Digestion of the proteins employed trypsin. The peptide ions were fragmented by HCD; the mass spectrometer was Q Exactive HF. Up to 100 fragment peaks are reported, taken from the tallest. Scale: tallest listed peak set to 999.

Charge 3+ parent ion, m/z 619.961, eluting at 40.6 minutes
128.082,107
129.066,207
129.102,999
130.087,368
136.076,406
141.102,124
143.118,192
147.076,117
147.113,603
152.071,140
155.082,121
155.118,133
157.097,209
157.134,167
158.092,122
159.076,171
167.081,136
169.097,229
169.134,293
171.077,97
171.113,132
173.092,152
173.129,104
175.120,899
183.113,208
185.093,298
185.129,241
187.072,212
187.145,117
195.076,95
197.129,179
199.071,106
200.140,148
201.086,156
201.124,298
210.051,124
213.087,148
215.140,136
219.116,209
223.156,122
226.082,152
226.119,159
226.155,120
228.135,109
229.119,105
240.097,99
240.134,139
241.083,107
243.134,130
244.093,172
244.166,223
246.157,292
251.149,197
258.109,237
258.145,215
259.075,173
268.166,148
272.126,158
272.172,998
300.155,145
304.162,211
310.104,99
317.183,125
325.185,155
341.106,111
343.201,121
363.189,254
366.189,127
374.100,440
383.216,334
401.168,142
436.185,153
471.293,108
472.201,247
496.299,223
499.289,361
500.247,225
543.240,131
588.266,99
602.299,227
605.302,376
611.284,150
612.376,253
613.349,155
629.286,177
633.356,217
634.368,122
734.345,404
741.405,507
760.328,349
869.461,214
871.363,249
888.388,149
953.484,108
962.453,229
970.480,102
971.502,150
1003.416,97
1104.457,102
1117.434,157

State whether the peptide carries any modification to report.
No reportable modification.

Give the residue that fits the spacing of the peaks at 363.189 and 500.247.
Measured gap 137.058 versus residue mass 137.059: a match to histidine (H).

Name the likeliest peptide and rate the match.
1) KAEGILENDQMEHSEK [0.99]

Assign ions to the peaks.
129.102 y1-H2O
130.087 y1-NH3
147.113 y1
173.092 y3-H2O++
183.113 b2-NH3
185.093 b4-NH3++
200.140 b2
240.097 internal AEG-H2O
258.109 internal AEG
258.145 y2-H2O
300.155 internal EGI
363.189 y3
436.185 y7-NH3++
471.293 a5
472.201 internal LEND
499.289 b5
500.247 y4
611.284 y5-H2O
612.376 b6
629.286 y5
741.405 b7
760.328 y6
871.363 y7-NH3
888.388 y7
970.480 b9
1003.416 y8

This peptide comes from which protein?
Putative rRNA methyltransferase (CELE_H06I04.3, Q9N5N9, Caenorhabditis elegans), residues 727 to 742.